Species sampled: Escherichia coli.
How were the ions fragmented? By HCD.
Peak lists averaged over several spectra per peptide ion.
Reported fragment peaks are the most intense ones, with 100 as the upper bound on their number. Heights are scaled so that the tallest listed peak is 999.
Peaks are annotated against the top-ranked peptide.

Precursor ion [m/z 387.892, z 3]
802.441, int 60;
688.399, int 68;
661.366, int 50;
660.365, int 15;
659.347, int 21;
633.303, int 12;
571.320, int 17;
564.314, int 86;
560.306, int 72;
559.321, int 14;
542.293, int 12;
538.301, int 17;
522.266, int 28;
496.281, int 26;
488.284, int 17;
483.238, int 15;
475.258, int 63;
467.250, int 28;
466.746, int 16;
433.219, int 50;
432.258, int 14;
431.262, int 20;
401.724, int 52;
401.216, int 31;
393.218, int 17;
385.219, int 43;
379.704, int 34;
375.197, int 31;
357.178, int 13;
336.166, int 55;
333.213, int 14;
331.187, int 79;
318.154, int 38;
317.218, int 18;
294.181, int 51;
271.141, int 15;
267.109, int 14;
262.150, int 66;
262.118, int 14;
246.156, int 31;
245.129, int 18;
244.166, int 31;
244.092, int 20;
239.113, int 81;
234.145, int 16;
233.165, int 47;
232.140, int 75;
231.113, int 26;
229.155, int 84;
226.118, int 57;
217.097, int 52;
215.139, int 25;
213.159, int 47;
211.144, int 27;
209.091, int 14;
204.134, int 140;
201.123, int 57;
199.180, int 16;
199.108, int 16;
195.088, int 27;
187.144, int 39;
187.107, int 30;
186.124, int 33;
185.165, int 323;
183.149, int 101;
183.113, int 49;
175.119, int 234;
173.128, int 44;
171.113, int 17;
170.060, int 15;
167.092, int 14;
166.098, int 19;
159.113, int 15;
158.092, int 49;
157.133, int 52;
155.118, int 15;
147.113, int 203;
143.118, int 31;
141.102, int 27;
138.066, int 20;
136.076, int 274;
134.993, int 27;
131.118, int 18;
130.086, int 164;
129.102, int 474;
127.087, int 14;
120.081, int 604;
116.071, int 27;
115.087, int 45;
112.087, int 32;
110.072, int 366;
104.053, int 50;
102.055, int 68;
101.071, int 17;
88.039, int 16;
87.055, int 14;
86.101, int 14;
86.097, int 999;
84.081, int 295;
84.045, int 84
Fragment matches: 84.045: Imm-E-H2O, 84.081: Imm-K-NH3, 86.097: Imm-L/I, 87.055: Imm-N, 102.055: Imm-E, 120.081: Imm-F, 129.102: y(1)-H2O+, 130.086: y(1)-NH3+, 143.118: IG-CO internal, 147.113: y(1)+, 159.113: y(3)++, 171.113: IG internal, 185.165: a(2)+, 186.124: y(2)-H2O+, 187.107: y(2)-NH3+, 204.134: y(2)+, 213.159: b(2)+, 244.092: EN internal, 262.118: FN internal, 317.218: y(3)+, 357.178: ENI internal, 375.197: IFN internal, 401.724: y(7)++, 431.262: y(4)+, 466.746: y(8)-NH3++, 475.258: y(8)++, 542.293: y(5)-H2O+, 560.306: y(5)+, 688.399: y(6)+, 802.441: y(7)+
Leading candidate: VIFNKENIGK (prob. 99%)
Modified residues: none
Monoisotopic mass: 1160.6554 Da
Cleavages seen: 8 of 9
Protein match: Autoinducer 2-binding protein LsrB (lsrB, P76142)
Position in protein: 328-337
Protein's organism: Escherichia coli